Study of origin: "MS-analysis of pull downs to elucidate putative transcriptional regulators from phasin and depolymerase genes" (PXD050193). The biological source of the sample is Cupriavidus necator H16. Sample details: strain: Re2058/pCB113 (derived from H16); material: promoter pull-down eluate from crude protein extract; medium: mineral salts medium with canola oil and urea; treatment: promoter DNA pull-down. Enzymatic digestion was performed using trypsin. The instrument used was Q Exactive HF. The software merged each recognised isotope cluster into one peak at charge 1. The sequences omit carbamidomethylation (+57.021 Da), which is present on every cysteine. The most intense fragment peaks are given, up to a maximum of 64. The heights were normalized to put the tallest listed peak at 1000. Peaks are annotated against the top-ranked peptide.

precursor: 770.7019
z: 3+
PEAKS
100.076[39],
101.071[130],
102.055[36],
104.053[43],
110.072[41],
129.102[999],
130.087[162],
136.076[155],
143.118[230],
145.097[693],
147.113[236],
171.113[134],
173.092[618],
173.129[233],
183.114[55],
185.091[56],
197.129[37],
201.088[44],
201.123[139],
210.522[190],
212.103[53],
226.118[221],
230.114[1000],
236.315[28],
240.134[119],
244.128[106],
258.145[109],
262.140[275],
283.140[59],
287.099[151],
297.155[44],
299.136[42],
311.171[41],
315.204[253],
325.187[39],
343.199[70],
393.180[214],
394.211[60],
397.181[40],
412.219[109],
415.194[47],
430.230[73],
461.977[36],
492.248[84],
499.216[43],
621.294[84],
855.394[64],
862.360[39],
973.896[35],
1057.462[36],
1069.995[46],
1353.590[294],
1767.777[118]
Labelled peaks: 147.11: y1, 262.14: y2, 393.18: y3, 492.25: y4, 621.29: y5, 855.39: y7, 1057.46: y9, 1353.59: y12, 1767.78: y17, 173.09: b2, 230.11: b3, 343.20: b4, 430.23: b5, 129.10: y1-H2O, 130.09: y1-NH3, 244.13: y2-H2O, 212.10: b3-H2O, 325.19: b4-H2O, 412.22: b5-H2O, 145.10: a2, 315.20: a4, 143.12: internal GL-CO, 171.11: internal GL, 173.13: internal LS-CO, 183.11: internal LS-H2O, 201.09: internal AE, 201.12: internal LS, 226.12: internal PQ, 240.13: internal GLS-H2O, 258.15: internal GLS, 287.10: internal GGGD, 297.16: internal PQA, 499.22: internal PQASD, 101.07: Q immonium, 102.06: E immonium, 104.05: M immonium, 136.08: Y immonium
Top candidate: TAGLSLGGGDKPQASDYAEVMDK
Posterior probability: 99%
Other possibilities: none close
Bonds covered: 13 of 22; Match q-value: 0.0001; Order not shown by the fragments: T1-A2, G7-K11, P12-A14, S15-D16, Y17-A18